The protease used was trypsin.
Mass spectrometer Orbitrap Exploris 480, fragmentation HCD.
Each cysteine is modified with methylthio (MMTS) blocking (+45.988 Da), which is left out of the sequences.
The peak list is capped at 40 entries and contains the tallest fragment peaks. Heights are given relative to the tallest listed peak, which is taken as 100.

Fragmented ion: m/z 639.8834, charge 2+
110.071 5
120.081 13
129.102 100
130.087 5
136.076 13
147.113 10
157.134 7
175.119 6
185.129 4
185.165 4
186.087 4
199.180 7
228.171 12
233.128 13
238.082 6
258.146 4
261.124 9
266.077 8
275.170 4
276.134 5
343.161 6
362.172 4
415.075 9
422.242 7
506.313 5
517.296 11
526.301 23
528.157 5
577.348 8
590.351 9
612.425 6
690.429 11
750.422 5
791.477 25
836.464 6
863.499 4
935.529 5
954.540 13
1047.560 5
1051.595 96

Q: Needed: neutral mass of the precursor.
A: 1277.752 Da, the result of (m/z minus 1.00728) times 2.

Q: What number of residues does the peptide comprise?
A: Number of residues: 11.

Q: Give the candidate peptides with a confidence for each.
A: VKPYTLALAFR
Est. probability: 0.99

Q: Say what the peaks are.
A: 175.119 is y(1), 506.313 is y(4), 577.348 is y(5), 690.429 is y(6), 791.477 is y(7), 954.540 is y(8), 1051.595 is y(9), 526.301 is y(9)++, 590.351 is y(10)++, 228.171 is b(2), 517.296 is y(9)-H2O++, 157.134 is int LA-CO, 185.129 is int LA, 233.128 is int PY-CO, 261.124 is int PY, 362.172 is int PYT, 120.081 is imm. F, 136.076 is imm. Y

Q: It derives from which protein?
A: 5-formyltetrahydrofolate cyclo-ligase (Mthfs, A0ABK0LXC0), residues 166 to 176.